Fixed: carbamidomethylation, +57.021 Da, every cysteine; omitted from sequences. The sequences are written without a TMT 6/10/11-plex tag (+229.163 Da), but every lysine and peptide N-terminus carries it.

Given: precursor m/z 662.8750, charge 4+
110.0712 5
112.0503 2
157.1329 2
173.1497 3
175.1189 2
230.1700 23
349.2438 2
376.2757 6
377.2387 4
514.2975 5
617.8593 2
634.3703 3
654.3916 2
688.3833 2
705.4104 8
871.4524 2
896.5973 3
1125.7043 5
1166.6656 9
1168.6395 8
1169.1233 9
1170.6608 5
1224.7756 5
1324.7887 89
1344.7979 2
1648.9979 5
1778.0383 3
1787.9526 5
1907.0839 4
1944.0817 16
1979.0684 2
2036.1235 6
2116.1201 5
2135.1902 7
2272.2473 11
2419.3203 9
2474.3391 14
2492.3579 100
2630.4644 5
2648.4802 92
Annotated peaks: parent 2648.4802; intact tag 230.1700; b(11) 1944.0817; y(15) 2272.2473; y(5) 705.4104; y(14) 2135.1902; y(13) 2036.1235; y(1) 376.2757; y(10) 1648.9979; b(2) 514.2975; immonium H 110.0712; y(12) 1907.0839; b(1) 377.2387; y(11) 1778.0383; y(4) 634.3703; a(1) 349.2438; y(8)^2 617.8593; b(5) 871.4524; y(5)-17 688.3833
First choice: FHVEEEGKGKDASGNK
Reliability: secure, 99%
Molecular formula: C105[13C]16H194N26[15N]4O35
Theoretical neutral mass: 2647.4741 Da
Error: -1.2 ppm
Matched intensity: 42%
Backbone bonds with an ion: 10 of 15
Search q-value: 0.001
Source protein: Phosphoglycerate kinase 1 (PGK1, P00558)
Protein positions: 124-139
Taxon: Homo sapiens

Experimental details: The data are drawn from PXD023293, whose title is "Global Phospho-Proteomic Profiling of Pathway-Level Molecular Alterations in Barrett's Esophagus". The specimen is from Homo sapiens. Recorded for this sample: material: esophageal biopsy; multiplexed: Barrett's esophagus, paired adjacent normal and non-Barrett's control biopsies. The enzyme used for digestion was trypsin. Tandem mass spectra were obtained on Q Exactive HF-X. Charge deconvolution was applied to those fragments whose charge was readable.